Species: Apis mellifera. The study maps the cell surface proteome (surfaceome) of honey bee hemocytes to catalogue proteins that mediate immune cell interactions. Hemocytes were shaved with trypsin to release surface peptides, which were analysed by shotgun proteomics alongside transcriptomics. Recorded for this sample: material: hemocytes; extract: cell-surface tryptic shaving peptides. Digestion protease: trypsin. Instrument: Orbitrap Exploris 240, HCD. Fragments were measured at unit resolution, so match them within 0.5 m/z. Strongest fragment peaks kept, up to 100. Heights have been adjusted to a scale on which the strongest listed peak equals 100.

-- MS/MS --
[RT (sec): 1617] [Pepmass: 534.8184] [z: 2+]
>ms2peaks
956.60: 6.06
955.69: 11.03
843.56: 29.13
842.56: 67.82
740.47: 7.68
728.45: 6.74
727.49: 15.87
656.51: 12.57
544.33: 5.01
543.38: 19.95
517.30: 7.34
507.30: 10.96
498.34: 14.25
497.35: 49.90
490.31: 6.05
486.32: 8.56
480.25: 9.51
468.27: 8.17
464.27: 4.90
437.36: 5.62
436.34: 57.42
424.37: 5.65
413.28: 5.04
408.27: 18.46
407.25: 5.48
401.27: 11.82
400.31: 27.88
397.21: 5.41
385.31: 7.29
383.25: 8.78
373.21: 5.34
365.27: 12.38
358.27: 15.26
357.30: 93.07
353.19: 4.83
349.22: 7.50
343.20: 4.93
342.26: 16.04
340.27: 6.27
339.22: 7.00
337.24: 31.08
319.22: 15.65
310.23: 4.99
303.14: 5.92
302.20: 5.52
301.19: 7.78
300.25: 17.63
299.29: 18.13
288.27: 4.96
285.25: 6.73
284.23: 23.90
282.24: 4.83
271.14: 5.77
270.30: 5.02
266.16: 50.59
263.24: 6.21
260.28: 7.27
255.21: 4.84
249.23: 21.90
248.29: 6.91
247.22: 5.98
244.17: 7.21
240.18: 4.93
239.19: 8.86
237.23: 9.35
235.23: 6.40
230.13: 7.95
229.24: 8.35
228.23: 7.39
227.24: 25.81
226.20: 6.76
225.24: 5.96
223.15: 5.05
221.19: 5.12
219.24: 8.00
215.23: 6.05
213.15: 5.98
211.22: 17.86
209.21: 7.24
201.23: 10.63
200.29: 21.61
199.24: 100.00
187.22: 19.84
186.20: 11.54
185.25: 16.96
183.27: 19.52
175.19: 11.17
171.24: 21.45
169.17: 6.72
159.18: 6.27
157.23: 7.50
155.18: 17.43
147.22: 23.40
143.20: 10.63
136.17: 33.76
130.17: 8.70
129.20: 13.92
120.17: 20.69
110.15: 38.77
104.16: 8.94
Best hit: IIDALGEPIK - confident
Chemical formula: C49H85N11O15
Calculated monoisotopic mass: 1067.6227 Da
Error: -0.4 ppm
Bond coverage: 9 of 9
Taxon: Apis mellifera
Observed mass: 1067.622 Da
Peak assignments:
  129.20 y1-H2O+
  147.22 y1+
  199.24 a2+
  209.21 b2-H2O+
  227.24 b2+
  260.28 y2+
  342.26 b3+
  357.30 y3+
  358.27 y3+ iso1
  385.31 a4+
  413.28 b4+
  486.32 y4+
  543.38 y5+
  544.33 y5+ iso1
  656.51 y6+
  727.49 y7+
  728.45 y7+ iso1
  842.56 y8+
  843.56 y8+ iso1
  955.69 y9+
  956.60 y9+ iso1